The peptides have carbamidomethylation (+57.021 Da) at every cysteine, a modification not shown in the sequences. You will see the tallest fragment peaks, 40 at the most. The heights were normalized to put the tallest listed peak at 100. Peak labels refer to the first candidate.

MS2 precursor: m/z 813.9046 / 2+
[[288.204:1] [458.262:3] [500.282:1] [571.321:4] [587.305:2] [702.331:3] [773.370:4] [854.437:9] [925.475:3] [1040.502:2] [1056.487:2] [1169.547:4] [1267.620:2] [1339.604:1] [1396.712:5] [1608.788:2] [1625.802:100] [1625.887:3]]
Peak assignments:
288.204,y_2
500.282,y_4
571.321,y_5
854.437,y_8
925.475,y_9
1040.502,y_10
1169.547,y_11
1396.712,y_13
458.262,b_4
587.305,b_5
702.331,b_6
773.370,b_7
1056.487,b_10
1339.604,b_13
Candidates:
1) TEKVEN[+0.9840]APADAPN[+0.9840]IR: very high, 99%
Precursor mass error: +3.1 ppm
Taxon: Chryseobacterium nematophagum
Neutral mass: 1625.795 Da
Order taken from the database: T1-E2, K3-V4, P8-D10, P12-N13, I14-R15

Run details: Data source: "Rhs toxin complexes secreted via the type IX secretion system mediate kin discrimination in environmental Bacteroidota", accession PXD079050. The biological material was derived from Chryseobacterium nematophagum. The sample: material: culture supernatant (secreted proteins); genotype: wild type; time: overnight culture; extract: TCA precipitation. The digest was prepared with trypsin. The mass spectrometer was timsTOF HT.